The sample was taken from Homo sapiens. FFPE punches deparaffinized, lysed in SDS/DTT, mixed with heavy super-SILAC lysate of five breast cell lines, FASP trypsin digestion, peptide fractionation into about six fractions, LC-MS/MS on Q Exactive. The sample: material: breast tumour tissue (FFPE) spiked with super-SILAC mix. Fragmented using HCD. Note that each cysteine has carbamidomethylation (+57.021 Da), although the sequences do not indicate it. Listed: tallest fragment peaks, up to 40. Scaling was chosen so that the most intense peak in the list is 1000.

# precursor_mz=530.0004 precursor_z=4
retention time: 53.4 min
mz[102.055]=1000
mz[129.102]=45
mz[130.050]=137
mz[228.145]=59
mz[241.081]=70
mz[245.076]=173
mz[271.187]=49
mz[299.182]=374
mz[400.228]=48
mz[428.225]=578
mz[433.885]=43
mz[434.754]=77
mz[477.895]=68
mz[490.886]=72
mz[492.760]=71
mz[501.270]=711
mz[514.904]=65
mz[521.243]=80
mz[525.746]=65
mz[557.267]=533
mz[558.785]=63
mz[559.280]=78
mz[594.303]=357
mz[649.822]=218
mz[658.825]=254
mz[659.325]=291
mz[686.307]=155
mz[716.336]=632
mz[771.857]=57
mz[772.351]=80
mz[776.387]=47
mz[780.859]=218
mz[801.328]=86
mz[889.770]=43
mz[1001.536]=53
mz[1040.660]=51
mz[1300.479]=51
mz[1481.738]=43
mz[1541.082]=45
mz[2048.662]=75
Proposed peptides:
#1 RAAEEEDEADPKRQKTEN[Deamidated], probability 98%
Mods: deamidation on N18 | Chemical formula: C84H137N27O37 | Mass error: +2.7 ppm | Matched intensity: 86% | Bonds covered: 10 of 17 | Protein match: Parathymosin (PTMS, P20962) | Taxon: Homo sapiens | Residues whose order the peaks leave open: R1-A2, P11-K12, R13-N18
Assignments: 776.387 = y6 | 1001.536 = y8 | 501.270 = y8 2+ | 558.785 = y9 2+ | 594.303 = y10 2+ | 658.825 = y11 2+ | 716.336 = y12 2+ | 477.895 = y12 3+ | 780.859 = y13 2+ | 228.145 = b2 | 299.182 = b3 | 428.225 = b4 | 557.267 = b5 | 686.307 = b6 | 801.328 = b7 | 245.076 = y2-H2O | 492.760 = y8-NH3 2+ | 649.822 = y11-H2O 2+ | 771.857 = y13-H2O 2+ | 772.351 = y13-NH3 2+ | 271.187 = a3 | 400.228 = a4 | 525.746 = prec-NH3 4+ | 102.055 = imm E | 659.325 = y11 2+ M+1